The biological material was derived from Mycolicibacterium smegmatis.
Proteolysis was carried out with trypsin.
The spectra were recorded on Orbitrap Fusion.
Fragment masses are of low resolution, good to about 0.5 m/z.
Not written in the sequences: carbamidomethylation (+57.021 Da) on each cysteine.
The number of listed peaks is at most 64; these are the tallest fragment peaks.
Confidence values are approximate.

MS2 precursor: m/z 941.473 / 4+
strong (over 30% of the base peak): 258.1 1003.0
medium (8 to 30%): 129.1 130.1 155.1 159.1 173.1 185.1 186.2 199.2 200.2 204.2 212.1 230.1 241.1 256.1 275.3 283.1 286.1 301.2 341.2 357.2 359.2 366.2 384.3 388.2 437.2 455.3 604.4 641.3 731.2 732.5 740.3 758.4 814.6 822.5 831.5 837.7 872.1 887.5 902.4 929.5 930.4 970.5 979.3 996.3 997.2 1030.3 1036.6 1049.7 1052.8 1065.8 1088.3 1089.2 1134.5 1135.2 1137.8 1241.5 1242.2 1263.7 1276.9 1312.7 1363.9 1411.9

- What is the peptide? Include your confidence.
  AGATTAWVPSPTAATLHAMHYHQVDVFAVQSELAGK 99%

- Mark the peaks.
  258.1 y3-NH3, 200.2 b3, 1049.7 y10, 455.3 b6-H2O, 159.1 imm W, 1134.5 y20^2+, 758.4 b8, 902.4 y9, 283.1 b4-H2O, 1030.3 y18^2+, 384.3 b5-H2O, 129.1 b2, 204.2 y2, 732.5 y7, 275.3 y3, 301.2 b4, 641.3 b7-H2O, 1276.9 y23^2+, 604.4 y6, 740.3 b8-H2O, 388.2 y4, 1065.8 y19^2+, 831.5 y8, 1263.7 y12

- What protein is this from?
  Malate synthase G (glcB, I7FMS9), residues 538 to 573.

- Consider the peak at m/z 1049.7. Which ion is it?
  Identity of m/z 1049.7: y10 - the last 10 residues (FAVQSELAGK), charge 1+.